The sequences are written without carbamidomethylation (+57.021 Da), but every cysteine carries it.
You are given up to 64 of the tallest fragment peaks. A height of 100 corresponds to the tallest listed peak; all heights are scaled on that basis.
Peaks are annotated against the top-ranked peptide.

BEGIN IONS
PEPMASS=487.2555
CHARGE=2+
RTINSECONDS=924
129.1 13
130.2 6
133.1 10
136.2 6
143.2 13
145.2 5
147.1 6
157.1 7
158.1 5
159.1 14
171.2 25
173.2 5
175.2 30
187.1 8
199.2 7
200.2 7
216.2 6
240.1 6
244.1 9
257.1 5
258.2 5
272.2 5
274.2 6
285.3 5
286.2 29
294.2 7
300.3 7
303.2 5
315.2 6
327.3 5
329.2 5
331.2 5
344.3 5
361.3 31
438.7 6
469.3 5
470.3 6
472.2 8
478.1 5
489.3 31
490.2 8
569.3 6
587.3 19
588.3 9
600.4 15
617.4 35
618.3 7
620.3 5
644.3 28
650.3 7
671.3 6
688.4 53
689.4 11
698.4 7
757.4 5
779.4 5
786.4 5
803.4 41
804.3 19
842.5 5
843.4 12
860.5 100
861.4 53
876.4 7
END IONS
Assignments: 175.2 y1 +R, 274.2 y2 +V, 361.3 y3 +S, 489.3 y4 +Q, 617.4 y5 +Q, 688.4 y6 +A, 803.4 y7 +D, 860.5 y8 +G, 171.2 b2 +LG, 286.2 b3 +D, 157.1 y1-H2O, 257.1 y2-NH3, 344.3 y3-NH3, 472.2 y4-NH3, 600.4 y5-NH3, 671.3 y6-NH3, 786.4 y7-NH3, 842.5 y8-H2O, 843.4 y8-NH3, 143.2 a2, 329.2 a4, 490.2 y4 iso1, 618.3 y5 iso1, 689.4 y6 iso1, 804.3 y7 iso1, 861.4 y8 iso1
Best match: LGDAQQSVR
Conf.: very strong
Other candidates: none found
Error: -2.5 ppm | Matched intensity: 67% | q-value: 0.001 | Order taken from the database: none

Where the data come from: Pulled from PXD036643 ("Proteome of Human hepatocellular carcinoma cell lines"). The sample was taken from Homo sapiens. Sample conditions: run type: fraction series; strain: HCCLM3; material: cultured cells; health: hepatocellular carcinoma; medium: DMEM with 10% fetal bovine serum; extract: whole-cell lysate tryptic peptides, high-pH reversed-phase fractionated; fraction: 1. The proteins were cleaved with trypsin. Precursors were fragmented using HCD; instrument: Q Exactive HF. Fragment m/z values are accurate only to about 0.5.